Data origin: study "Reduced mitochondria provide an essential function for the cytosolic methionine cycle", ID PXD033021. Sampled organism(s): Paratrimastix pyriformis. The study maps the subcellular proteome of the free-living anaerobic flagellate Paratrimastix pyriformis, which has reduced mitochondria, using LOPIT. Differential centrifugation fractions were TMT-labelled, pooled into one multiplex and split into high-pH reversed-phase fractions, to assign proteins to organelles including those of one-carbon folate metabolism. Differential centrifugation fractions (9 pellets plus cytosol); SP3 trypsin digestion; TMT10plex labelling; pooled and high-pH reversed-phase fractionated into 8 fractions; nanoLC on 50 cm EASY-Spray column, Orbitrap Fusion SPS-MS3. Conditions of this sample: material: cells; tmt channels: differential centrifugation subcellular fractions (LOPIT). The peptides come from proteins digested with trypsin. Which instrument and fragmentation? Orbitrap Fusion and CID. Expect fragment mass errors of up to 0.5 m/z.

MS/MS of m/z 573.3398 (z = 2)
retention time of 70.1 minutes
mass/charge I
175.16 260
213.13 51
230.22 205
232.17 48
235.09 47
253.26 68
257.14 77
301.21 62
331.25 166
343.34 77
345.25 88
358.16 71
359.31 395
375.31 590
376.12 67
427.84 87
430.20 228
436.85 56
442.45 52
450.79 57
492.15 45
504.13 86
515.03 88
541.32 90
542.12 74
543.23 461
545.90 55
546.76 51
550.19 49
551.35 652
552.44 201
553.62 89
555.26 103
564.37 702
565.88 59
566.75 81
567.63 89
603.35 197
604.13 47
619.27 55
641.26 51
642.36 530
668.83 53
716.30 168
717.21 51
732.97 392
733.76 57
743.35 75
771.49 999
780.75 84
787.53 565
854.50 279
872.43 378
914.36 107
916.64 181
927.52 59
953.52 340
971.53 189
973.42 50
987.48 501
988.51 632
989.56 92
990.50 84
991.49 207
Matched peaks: 175.16 is y1, 257.14 is y2-NH3, 331.25 is a1, 358.16 is y3-NH3, 359.31 is b1, 375.31 is y3, 376.12 is y3 isotope, 430.20 is b2, 504.13 is y4, 543.23 is b3, 564.37 is p-H2O²⁺, 603.35 is y5, 642.36 is b4, 716.30 is y6, 717.21 is y6 isotope, 743.35 is a5, 771.49 is b5, 787.53 is y7, 854.50 is b6-H2O, 872.43 is b6, 953.52 is b7-H2O, 971.53 is b7
Putative peptide: [TMT6plex]-EALVETVR, almost certain, 99%
Modified residues: a TMT 6/10/11-plex tag on the N-terminus; Mass error: -0.4 ppm; Share of listed intensity explained: 57%; Protein match: Uncharacterized protein (PAPYR_1802, A0ABQ8US66)